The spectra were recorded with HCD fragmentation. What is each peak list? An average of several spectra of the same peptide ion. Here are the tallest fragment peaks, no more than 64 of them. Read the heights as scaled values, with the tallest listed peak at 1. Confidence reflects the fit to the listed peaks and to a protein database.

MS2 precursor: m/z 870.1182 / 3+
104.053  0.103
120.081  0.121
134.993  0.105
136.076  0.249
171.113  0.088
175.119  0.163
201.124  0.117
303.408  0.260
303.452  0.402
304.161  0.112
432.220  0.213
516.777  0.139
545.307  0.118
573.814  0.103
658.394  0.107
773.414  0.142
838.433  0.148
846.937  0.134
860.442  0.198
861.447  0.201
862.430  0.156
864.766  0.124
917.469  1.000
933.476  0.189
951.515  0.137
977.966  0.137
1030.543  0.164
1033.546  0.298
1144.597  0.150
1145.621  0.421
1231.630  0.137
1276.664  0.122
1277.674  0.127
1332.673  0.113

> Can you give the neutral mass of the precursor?
M = (m/z − 1.00728) × 3 = 2607.333 Da.

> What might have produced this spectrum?
TVDFRNTVVIMTSNLGSDLIQER (99%)

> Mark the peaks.
917.47 y8+, 1145.62 b10+, 432.22 y3+, 861.45 y7+ 13C, 860.44 y7+, 933.48 b8+, 1030.54 y9+, 175.12 y1+, 1144.60 y10+, 838.43 y15++, 773.41 y6+, 516.78 b9++, 1231.63 y11+, 1277.67 b11+ 13C, 1276.66 b11+, 120.08 Imm-F, 545.31 y4+, 201.12 b2+, 1332.67 y12+, 304.16 y2+, 658.39 y5+, 104.05 Imm-M, 171.11 LG internal

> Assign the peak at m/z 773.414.
What appears at m/z 773.414 is y6+, namely the last 6 residues (DLIQER), charge 1+.